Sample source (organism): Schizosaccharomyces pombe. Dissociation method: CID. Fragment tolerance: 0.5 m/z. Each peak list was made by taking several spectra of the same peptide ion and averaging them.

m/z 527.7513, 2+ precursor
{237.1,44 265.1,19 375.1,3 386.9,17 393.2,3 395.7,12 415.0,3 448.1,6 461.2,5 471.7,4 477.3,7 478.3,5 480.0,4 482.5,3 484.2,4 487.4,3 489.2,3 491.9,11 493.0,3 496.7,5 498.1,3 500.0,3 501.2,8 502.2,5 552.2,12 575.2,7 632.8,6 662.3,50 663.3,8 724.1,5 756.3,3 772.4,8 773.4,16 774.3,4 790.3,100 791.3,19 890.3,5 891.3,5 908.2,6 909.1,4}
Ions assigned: 461.2: y3; 575.2: y4; 662.3: y5; 790.3: y6; 395.7: y6(2+); 477.3: y7(2+); 265.1: b2; 393.2: b3; 908.2: b7; 772.4: y6-18; 386.9: y6-18(2+); 375.1: b3-18; 890.3: b7-18; 237.1: a2; 663.3: y5 13C; 791.3: y6 13C; 909.1: b7 13C
Leading candidate: TYQSNWQK
Match probability: 0.99
Other candidates: -
Molecular formula: C47H67N13O15
Calculated mass: 1053.4880 Da
Intensity explained: 72%
From protein: Uncharacterized protein C3D6.13c (SPBC3D6.13c, P87178)
Location: 542-549
Order not shown by the fragments: W6-Q7